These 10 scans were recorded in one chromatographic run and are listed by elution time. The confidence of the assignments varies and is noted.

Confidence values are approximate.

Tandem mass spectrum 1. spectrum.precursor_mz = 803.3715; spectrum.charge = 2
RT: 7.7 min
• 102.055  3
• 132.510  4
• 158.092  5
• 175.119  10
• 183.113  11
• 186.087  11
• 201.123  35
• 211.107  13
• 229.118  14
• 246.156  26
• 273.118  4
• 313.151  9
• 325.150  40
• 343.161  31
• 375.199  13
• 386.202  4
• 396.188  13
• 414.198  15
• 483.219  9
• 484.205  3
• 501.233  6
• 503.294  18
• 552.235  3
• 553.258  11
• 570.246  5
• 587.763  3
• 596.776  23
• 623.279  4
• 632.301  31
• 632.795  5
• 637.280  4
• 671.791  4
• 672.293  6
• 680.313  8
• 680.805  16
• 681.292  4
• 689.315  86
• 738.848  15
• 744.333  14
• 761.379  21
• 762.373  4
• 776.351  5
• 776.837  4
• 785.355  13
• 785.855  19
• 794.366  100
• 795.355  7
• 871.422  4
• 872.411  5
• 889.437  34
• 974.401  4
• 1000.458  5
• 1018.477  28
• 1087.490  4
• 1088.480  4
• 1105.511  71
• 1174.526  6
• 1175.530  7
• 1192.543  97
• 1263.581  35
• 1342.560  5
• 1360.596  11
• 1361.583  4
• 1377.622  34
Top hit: EVNASSEQEEKEAR (firm)
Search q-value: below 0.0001
Peak labels:
ion	m/z
y1	175.119
y2	246.156
y3	375.199
y4	503.294
y6	761.379
y7	889.437
y8	1018.477
y9	1105.511
y9²⁺	553.258
y10	1192.543
y10²⁺	596.776
y11	1263.581
y12	1377.622
y12²⁺	689.315
y13²⁺	738.848
b2	229.118
b3	343.161
b4	414.198
b5	501.233
b9	974.401
b12	1360.596
y1-NH3	158.092
y7-H2O	871.422
y7-NH3	872.411
y9-NH3	1088.480
y10-H2O	1174.526
y12-H2O²⁺	680.313
b2-H2O	211.107
b3-H2O	325.150
b4-H2O	396.188
b5-H2O	483.219
b5-NH3	484.205
b6-H2O	570.246
b12-H2O²⁺	671.791
a1	102.055
a2	201.123
a4	386.202
p-H2O²⁺	794.366
int. NA	186.087
int. NAS	273.118
b12-H2O²⁺ M+1	672.293
y10-H2O M+1	1175.530

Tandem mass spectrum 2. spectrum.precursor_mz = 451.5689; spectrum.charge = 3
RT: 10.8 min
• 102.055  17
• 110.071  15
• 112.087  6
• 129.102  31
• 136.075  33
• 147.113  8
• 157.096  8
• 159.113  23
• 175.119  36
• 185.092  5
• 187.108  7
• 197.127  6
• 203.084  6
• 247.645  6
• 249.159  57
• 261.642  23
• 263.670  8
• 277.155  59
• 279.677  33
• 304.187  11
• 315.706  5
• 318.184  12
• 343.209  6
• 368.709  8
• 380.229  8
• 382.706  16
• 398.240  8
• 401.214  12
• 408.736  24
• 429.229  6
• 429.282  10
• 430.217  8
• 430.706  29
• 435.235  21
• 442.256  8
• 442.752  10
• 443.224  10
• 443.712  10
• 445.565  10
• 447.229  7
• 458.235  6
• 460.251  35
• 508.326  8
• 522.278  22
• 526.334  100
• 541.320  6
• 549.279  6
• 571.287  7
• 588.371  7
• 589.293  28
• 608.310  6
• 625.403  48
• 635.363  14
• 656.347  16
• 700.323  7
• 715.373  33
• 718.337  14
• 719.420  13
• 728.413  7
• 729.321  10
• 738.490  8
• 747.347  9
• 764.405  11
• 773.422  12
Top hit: HRVELEEGVER (firm)
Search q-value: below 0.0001
Peak labels:
ion	m/z
y1	175.119
y4	460.251
y5	589.293
y6	718.337
b4	522.278
b4²⁺	261.642
b5	635.363
b5²⁺	318.184
b6	764.405
b6²⁺	382.706
b7²⁺	447.229
y4-NH3	443.224
y5-H2O	571.287
y6-H2O	700.323
p-H2O³⁺	445.565
imm E	102.055
imm H	110.071
imm R-NH3	112.087
Apparently also in the isolation window: YLVPPGKK (2+, m/z 451.28): y1 147.113, b2 277.155, y4 429.282, y5 526.334, y6 625.403, y7 738.490

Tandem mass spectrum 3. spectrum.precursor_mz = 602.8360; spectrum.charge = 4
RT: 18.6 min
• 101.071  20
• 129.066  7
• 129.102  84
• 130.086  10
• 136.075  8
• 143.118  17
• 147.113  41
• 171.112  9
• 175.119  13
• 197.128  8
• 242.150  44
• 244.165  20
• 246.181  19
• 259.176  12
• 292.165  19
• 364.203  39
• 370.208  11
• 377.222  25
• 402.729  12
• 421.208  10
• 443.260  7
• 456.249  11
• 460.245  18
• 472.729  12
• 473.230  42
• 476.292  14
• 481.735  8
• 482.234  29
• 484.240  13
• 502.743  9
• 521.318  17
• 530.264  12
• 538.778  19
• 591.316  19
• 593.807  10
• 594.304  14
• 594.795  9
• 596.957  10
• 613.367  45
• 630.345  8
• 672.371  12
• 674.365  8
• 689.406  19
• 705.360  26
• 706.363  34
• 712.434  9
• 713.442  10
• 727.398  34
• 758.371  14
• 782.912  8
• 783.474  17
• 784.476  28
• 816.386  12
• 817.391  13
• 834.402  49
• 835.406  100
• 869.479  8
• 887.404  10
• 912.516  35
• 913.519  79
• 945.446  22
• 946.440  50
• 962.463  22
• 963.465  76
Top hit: VFKTAAAPAAAEKSPVAAPESAVPK (good)
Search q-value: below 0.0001
Peak labels:
ion	m/z
y1	147.113
y2	244.165
y6	630.345
y7	727.398
y7²⁺	364.203
y9	869.479
b4	476.292
b14²⁺	672.371
y1-H2O	129.102
y1-NH3	130.086
y5-H2O²⁺	242.150
b10-NH3²⁺	456.249
Apparently also in the isolation window: YKEAVPVLER (2+, m/z 602.34): y1 175.119, b2 292.165, b3 421.208, b5 591.316, y5 613.367, y6 712.434, y7 783.474, y8 912.516

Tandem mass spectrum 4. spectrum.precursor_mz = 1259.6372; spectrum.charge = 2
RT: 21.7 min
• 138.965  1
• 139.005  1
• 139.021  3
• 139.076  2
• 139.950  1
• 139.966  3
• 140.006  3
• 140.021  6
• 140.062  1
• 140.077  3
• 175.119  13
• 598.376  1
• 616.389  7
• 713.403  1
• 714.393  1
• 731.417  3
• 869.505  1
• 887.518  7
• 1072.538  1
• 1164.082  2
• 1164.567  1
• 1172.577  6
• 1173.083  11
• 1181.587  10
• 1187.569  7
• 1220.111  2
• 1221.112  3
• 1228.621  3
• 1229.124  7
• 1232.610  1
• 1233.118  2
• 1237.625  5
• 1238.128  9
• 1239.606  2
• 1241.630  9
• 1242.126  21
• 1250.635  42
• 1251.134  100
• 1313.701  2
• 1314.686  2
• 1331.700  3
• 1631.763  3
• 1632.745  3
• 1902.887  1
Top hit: SKVQWEISNDEVTDRDTALRR (good)
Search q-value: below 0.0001
Peak labels:
ion	m/z
y1	175.119
y5	616.389
y6	731.417
y7	887.518
y11	1331.700
b9	1072.538
b10	1187.569
b14	1631.763
b16	1902.887
b20²⁺	1172.577
y5-H2O	598.376
y6-H2O	713.403
y6-NH3	714.393
y7-H2O	869.505
y11-H2O	1313.701
y11-NH3	1314.686
p-H2O²⁺	1250.635
p-NH3²⁺	1251.134
b20²⁺ M+1	1173.083

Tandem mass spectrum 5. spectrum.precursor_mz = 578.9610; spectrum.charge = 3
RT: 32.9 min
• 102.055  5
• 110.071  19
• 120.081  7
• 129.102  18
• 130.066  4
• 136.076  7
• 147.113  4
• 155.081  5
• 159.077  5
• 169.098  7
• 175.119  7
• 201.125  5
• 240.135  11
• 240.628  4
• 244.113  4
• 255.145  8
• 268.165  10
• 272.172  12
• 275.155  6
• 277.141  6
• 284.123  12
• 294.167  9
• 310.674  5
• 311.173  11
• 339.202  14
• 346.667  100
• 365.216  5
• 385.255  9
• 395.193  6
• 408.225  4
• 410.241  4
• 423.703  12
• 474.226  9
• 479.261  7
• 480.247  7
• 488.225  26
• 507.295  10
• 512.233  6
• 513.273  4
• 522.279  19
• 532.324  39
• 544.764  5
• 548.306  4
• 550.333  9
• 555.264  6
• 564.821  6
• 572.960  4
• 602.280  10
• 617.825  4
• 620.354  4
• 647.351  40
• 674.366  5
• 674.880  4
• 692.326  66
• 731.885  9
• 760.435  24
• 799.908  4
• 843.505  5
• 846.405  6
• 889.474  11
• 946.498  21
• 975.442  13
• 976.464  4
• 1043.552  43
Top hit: HRWPDPGELDFLPR (firm)
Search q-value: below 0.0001
Peak labels:
ion	m/z
y1	175.119
y2	272.172
y3	385.255
y4	532.324
y5	647.351
y6	760.435
y7	889.474
y8	946.498
y9	1043.552
y9²⁺	522.279
b2	294.167
b3	480.247
b3²⁺	240.628
b5	692.326
b5²⁺	346.667
b6²⁺	395.193
b7	846.405
b7²⁺	423.703
b8	975.442
b8²⁺	488.225
b9²⁺	544.764
b10²⁺	602.280
y2-NH3	255.145
y9-H2O²⁺	513.273
b2-NH3	277.141
p-H2O³⁺	572.960
int. PG	155.081
int. PGE	284.123
int. PGELD	512.233
int. RWPD	555.264
imm E	102.055
imm H	110.071
imm F	120.081

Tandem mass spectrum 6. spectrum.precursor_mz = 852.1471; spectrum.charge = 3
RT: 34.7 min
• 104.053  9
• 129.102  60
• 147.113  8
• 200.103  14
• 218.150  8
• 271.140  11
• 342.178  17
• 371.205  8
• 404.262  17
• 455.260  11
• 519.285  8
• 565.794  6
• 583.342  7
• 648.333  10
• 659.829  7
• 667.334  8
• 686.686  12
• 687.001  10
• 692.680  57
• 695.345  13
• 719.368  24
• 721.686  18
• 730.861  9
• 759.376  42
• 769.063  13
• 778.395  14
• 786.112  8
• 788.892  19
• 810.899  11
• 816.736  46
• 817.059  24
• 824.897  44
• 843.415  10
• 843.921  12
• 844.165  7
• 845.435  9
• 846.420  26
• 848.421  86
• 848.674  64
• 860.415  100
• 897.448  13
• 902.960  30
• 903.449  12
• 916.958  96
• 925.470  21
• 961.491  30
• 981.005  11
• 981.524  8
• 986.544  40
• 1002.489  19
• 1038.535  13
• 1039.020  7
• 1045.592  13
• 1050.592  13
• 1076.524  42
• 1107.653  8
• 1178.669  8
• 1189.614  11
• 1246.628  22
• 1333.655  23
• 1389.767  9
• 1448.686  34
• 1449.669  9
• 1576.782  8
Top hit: AQAALKPVMAALGSTVKVETEAGLAK (good)
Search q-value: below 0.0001
Peak labels:
ion	m/z
y1	147.113
y2	218.150
y10	1045.592
y14	1389.767
y20²⁺	986.544
y21²⁺	1050.592
b2	200.103
b3	271.140
b4	342.178
b5	455.260
b12²⁺	583.342
y1-H2O	129.102
imm M	104.053

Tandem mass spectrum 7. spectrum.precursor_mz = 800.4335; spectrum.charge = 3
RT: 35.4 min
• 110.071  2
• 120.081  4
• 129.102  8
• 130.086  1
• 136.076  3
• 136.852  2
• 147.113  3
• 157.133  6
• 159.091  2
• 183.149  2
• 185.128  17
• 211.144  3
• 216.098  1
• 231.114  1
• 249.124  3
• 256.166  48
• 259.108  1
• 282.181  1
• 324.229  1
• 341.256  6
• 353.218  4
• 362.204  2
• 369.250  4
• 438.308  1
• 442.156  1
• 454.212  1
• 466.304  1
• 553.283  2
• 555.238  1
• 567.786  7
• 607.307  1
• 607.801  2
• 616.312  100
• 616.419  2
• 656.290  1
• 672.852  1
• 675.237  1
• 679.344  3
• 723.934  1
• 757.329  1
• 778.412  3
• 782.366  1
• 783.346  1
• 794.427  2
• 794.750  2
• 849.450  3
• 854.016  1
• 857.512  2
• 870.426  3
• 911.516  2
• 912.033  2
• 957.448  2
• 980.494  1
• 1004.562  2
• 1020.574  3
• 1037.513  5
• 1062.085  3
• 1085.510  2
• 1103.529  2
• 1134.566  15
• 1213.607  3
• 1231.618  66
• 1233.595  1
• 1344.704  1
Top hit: EFDWDFIGKKIYGSPIEVKK (good)
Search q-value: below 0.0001
Peak labels:
ion	m/z
y1	147.113
y8	857.512
y9	1020.574
y13²⁺	723.934
y15²⁺	854.016
y16²⁺	911.516
y17²⁺	1004.562
y18²⁺	1062.085
y1-H2O	129.102
y1-NH3	130.086
b2-H2O	259.108
b5-H2O	675.237
a2	249.124
p-H2O³⁺	794.427
p-NH3³⁺	794.750
imm F	120.081
imm Y	136.076
imm W	159.091
Apparently also in the isolation window: ALALPPGMAVCTLSQK (2+, m/z 800.44): b2 185.128, b3 256.166, y3 362.204, b4 369.250, b5 466.304, y6 679.344, y7 778.412, y8 849.450, y9 980.494, y10 1037.513, y11 1134.566, y12 1231.618, y13 1344.704

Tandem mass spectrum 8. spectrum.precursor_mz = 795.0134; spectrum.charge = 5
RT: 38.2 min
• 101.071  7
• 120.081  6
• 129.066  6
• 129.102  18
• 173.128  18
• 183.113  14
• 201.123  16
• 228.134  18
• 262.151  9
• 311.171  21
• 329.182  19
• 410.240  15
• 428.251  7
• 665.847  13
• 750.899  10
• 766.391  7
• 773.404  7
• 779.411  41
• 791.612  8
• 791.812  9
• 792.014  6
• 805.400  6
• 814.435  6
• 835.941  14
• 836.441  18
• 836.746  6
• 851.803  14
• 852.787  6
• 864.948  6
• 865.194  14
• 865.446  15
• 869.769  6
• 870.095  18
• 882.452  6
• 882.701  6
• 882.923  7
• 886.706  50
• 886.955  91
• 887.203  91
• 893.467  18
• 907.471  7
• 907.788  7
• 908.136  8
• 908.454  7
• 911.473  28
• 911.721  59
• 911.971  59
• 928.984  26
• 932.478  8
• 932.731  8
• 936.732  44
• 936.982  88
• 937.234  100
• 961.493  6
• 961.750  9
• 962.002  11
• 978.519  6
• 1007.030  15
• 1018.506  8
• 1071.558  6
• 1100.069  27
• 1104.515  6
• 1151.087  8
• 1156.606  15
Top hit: GAVTVSTNMAGRGTDIKLGEGVADLGGLFVLGTERHESR (good)
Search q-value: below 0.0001
Peak labels:
ion	m/z
y2	262.151
y11²⁺	665.847
y13²⁺	750.899
y14²⁺	779.411
y16²⁺	893.467
y17²⁺	928.984
y18²⁺	978.519
y19²⁺	1007.030
y20²⁺	1071.558
y21²⁺	1100.069
y22²⁺	1156.606
y24³⁺	851.803
b2	129.066
b3	228.134
b4	329.182
b5	428.251
b24²⁺	1151.087
b4-H2O	311.171
b5-H2O	410.240
a2	101.071
p-NH3⁵⁺	791.612
imm F	120.081
p-NH3⁵⁺ M+1	791.812
p-NH3⁵⁺ M+2	792.014

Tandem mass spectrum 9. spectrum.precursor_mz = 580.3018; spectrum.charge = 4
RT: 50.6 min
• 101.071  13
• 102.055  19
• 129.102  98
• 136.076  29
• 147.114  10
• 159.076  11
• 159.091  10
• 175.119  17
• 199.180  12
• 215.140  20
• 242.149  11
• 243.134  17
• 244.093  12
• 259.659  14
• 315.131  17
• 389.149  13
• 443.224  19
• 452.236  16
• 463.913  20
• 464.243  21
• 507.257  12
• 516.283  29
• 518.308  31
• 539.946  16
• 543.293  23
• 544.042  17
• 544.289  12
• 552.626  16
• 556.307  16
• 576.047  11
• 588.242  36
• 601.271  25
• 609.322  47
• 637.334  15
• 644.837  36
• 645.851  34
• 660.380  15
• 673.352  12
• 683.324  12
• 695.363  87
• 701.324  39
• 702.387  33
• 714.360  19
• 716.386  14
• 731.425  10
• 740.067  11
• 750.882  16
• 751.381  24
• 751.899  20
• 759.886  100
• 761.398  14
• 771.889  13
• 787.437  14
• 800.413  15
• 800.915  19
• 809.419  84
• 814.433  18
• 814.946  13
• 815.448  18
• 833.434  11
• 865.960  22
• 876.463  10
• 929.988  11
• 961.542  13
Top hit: GADPESVGRLLEEAYAAAPFVR (tentative)
Peak labels:
ion	m/z
y1	175.119
y4	518.308
y4²⁺	259.659
y6	660.380
y7	731.425
b3	244.093
y13-H2O²⁺	716.386
a2	101.071
p-NH3⁴⁺	576.047
imm E	102.055
imm Y	136.076

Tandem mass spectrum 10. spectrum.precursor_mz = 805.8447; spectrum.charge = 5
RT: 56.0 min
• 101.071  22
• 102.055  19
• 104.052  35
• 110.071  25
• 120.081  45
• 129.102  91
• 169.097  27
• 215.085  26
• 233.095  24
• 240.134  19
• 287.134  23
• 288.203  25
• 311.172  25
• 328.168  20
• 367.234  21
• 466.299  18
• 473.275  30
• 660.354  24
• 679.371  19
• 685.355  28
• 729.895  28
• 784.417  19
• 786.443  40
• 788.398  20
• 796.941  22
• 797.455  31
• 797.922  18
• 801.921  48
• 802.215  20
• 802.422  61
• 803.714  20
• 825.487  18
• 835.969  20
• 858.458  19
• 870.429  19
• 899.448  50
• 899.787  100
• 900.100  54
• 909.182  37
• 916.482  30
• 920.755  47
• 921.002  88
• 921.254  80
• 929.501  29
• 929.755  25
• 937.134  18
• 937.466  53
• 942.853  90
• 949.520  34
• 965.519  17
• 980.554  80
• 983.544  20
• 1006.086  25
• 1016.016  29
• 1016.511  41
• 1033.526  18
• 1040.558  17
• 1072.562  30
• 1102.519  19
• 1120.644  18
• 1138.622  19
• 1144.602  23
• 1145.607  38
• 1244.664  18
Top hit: MTIPGILEEKLSSALKAVLGEELPADFRASVTPSADLR (tentative)
Peak labels:
ion	m/z
y2	288.203
y8	858.458
y12²⁺	660.354
y15²⁺	801.921
y19²⁺	1016.016
y20²⁺	1072.562
b2	233.095
b2-H2O	215.085
b3-H2O	328.168
p-NH3⁵⁺	802.422
imm E	102.055
imm M	104.052
imm F	120.081
y19²⁺ M+1	1016.511

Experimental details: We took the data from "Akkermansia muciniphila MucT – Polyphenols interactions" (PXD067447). The biological material was derived from Akkermansia muciniphila ATCC BAA-835. Recorded for this sample: strain: MucT (ATCC BAA-835); material: cells; medium: basal medium; treatment: vehicle control; time: 21 h. For digestion, trypsin was used. Precursors were fragmented using HCD; instrument: Orbitrap Exploris 480.